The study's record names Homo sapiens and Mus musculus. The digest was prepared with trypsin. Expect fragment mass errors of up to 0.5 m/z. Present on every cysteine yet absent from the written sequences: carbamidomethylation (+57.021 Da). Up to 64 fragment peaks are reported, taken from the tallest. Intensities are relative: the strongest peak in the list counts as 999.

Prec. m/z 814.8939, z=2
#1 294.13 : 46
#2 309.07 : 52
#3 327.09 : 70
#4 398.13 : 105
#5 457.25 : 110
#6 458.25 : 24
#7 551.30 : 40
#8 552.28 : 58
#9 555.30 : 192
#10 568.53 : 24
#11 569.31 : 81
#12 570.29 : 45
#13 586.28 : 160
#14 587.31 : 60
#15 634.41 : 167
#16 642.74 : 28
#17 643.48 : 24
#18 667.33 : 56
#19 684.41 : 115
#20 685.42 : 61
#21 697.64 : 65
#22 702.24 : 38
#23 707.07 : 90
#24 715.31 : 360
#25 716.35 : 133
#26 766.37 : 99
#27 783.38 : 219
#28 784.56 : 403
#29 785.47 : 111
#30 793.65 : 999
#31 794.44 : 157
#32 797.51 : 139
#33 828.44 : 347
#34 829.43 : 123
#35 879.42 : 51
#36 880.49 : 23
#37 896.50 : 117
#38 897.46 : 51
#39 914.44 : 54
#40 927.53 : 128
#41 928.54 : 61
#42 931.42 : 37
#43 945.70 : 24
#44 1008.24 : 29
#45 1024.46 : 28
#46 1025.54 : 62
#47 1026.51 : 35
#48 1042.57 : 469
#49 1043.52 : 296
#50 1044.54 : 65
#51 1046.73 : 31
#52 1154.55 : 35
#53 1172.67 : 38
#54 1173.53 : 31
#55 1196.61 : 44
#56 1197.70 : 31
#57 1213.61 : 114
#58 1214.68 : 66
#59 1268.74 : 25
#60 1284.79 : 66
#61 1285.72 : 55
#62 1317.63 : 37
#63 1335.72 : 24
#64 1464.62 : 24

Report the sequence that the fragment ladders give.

The precursor's neutral mass is 1627.773 Da, given m/z 814.8939 and charge 2+.

y ladder (C-terminus first), start = water + proton (19.018):
y2 294.13: +275.11 = maybe C(+57.02) + D, or F + K/Q, or K/Q + M(+15.99); order not shown
y3 457.25: +163.12 = Y
y4 586.28: +129.03 = E
y5 715.31: +129.03 = E
y6 828.44: +113.13 = L/I
y7 927.53: +99.09 = V
y8 1042.57: +115.04 = D
y? 1213.61: +171.04 = maybe G + N; order not shown
y? 1284.79: +71.18 = A
Difference between MH+ and the last y ion: 343.99 = a stretch of undetermined residues

In the b series, reading runs from the N-terminus and begins at a proton (1.007):
b? 587.31: +586.30 = a stretch of undetermined residues
b? 702.24: +114.93 = D
b? 914.44: +212.20 = maybe D + P, or L/I + V; order not shown
b? 1043.52: +129.08 = E
b? 1172.67: +129.15 = E
b? 1335.72: +163.05 = Y
Spacing between the final b ion and MH+ minus water: 275.05 = maybe C(+57.02) + D, or F + K/Q, or K/Q + M(+15.99); order not shown

From these steps alone: <343.99>A<171.04>DVLEEY<275.11>. Each L may be isoleucine.

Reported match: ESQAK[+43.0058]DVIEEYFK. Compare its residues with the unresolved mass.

343.99: ESQ, 344.133 by calculation
171.04: K[+43.0058], 171.101 by calculation
275.11: FK, 275.163 by calculation
Whole peptide: calculated 1627.773 Da, measured 1627.773.

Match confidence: 90%
Peak identities: 294.13 (y2) | 457.25 (y3) | 586.28 (y4) | 715.31 (y5) | 828.44 (y6) | 927.53 (y7) | 1042.57 (y8) | 1213.61 (y9) | 1284.79 (y10) | 642.74 (y10++) | 707.07 (y11++) | 587.31 (b5) | 702.24 (b6) | 914.44 (b8) | 1043.52 (b9) | 1172.67 (b10) | 1335.72 (b11) | 1024.46 (y8-H2O) | 1196.61 (y9-NH3) | 327.09 (b3-H2O) | 398.13 (b4-H2O) | 684.41 (b6-H2O) | 783.38 (b7-H2O) | 896.50 (b8-H2O) | 1154.55 (b10-H2O) | 1317.63 (b11-H2O) | 1464.62 (b12-H2O) | 569.31 (b5-H2O or y4-NH3) | 458.25 (y3 isotope) | 716.35 (y5 isotope) | 829.43 (y6 isotope) | 928.54 (y7 isotope) | 1044.54 (b9 isotope) | 1173.53 (b10 isotope) | 1197.70 (y9-NH3 isotope) | 1214.68 (y9 isotope) | 1285.72 (y10 isotope)